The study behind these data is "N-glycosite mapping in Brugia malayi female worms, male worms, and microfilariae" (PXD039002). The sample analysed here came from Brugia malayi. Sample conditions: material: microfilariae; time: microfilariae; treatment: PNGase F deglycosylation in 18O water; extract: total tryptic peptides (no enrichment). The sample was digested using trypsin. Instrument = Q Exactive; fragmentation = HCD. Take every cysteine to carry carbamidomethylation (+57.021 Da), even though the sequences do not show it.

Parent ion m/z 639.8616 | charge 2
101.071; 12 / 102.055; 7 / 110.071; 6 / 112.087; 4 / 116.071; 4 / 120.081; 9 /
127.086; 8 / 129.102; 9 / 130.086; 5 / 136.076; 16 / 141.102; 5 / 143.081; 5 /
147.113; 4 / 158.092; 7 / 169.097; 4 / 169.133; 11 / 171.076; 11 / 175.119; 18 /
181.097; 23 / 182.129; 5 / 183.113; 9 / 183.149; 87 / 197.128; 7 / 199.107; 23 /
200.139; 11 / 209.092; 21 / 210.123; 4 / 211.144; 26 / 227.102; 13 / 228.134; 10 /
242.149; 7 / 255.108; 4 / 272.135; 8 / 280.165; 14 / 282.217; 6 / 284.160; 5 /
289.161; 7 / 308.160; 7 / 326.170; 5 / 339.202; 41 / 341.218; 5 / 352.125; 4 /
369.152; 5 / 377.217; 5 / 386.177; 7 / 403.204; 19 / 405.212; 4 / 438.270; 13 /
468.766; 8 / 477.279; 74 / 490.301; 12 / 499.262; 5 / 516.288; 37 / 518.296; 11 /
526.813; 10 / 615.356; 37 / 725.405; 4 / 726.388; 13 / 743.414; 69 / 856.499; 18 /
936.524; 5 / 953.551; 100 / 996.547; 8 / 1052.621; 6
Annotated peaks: y1 +R at 175.119, y2 +N at 289.161, y3 +N at 403.204, y4 +L at 516.288, y5 +V at 615.356, y6 +Q at 743.414, y7 +I at 856.499, y8 +P at 953.551, y8++ at 477.279, y9 +V at 1052.621, y9++ at 526.813, b2 +EP at 227.102, b3 +V at 326.170, y1-NH3 at 158.092, y2-NH3 at 272.135, y3-NH3 at 386.177, y4-NH3 at 499.262, y6-NH3 at 726.388, y8-NH3 at 936.524, y8-NH3++ at 468.766, b2-H2O at 209.092, b3-H2O at 308.160, b4-H2O at 405.212, b5-H2O at 518.296, a1 at 102.055, a2 at 199.107, internal PV-CO at 169.133, internal PI-CO at 183.149, internal PV at 197.128, internal QV-CO at 200.139, internal PI at 211.144, internal QV at 228.134, internal IQ at 242.149, internal PIQ at 339.202, internal IQV at 341.218, internal VPIQ at 438.270, immonium Q at 101.071, immonium R-NH3 at 112.087
Call: EPVPIQVLNNR - 0.99
Formula: C56H95N17O17
Calculated monoisotopic mass: 1277.7092 Da
Matched intensity: 80%
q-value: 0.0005
Protein: Proteasome subunit alpha type (bma-pas-6, A0A0K0J8C5)
Location: 101-111
Organism: Brugia malayi
Precursor neutral mass: 1277.709 Da